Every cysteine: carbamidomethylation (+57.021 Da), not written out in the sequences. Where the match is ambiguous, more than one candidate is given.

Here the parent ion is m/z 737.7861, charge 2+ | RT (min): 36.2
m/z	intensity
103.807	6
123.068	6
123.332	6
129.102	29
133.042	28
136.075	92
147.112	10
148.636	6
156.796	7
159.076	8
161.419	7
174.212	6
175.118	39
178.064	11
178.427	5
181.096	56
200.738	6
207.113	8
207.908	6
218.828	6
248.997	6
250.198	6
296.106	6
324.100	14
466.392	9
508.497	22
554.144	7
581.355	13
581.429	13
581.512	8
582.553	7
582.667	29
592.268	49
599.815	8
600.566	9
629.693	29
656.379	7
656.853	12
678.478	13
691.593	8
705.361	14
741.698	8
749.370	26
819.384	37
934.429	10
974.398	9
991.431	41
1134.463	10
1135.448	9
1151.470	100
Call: YCCGDNLSNTDR
Probability: 0.99
PTMs: only the fixed ones
Molecular formula: C56H87N19O24S2
Calculated mass: 1473.5613 Da
Precursor error: -2.5 ppm
Protein: Uncharacterized protein C6orf106,Uncharacterized protein C6orf106 homolog (MEDL_38947, A0A8S3T9S9)
Precursor neutral mass: 1473.558 Da
Labelled peaks:
- 133.042: Imm-C(cam)
- 136.075: Imm-Y
- 175.118: y(1)
- 296.106: a(2)
- 324.100: b(2)
- 592.268: y(5)
- 705.361: y(6)
- 819.384: y(7)
- 934.429: y(8)
- 974.398: y(9)-NH3
- 991.431: y(9)
- 1134.463: y(10)-NH3
- 1151.470: y(10)

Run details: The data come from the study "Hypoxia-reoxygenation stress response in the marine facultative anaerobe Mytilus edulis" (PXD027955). The sample material stems from Mytilus edulis. Conditions of this sample: material: digestive gland mitochondria; extract: phosphoprotein enrichment; treatment: hypoxia-reoxygenation (10 min anoxia, 15 min reoxygenation). Digestion was done with trypsin. Measured on Q Exactive.